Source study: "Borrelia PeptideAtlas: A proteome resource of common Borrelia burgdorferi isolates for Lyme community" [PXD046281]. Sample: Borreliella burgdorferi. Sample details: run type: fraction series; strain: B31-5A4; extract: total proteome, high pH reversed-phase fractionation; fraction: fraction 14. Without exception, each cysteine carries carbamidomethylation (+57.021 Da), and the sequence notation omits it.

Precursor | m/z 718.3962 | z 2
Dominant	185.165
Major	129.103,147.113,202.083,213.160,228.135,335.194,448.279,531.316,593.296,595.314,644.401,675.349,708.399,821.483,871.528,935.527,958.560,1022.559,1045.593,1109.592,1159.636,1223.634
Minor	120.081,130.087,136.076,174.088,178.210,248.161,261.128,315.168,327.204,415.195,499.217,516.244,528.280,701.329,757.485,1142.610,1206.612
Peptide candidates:
1) VLNSSNLIM(ox)ISTK - very high
PTMs: oxidation on M9; Chemical formula: C61H110N16O21S; Precursor error: +1.8 ppm; Explained intensity: 84%; Residues whose order the peaks leave open: V1-L2
Fragment ions: 147.113 [y1+], 248.161 [y2+], 335.194 [y3+], 448.279 [y4+], 595.314 [y5+], 708.399 [y6+], 821.483 [y7+], 935.527 [y8+], 1022.559 [y9+], 1109.592 [y10+], 1223.634 [y11+], 213.160 [b2+], 327.204 [b3+], 129.103 [y1-H2O+], 130.087 [y1-NH3+], 531.316 [y5-CH4SO+], 644.401 [y6-CH4SO+], 757.485 [y7-CH4SO+], 871.528 [y8-CH4SO+], 958.560 [y9-CH4SO+], 1045.593 [y10-CH4SO+], 1159.636 [y11-CH4SO+], 1206.612 [y11-NH3+], 185.165 [a2+], 174.088 [NS-CO internal], 202.083 [NS internal], 228.135 [LN internal], 261.128 [IM(ox) internal], 315.168 [LNS internal]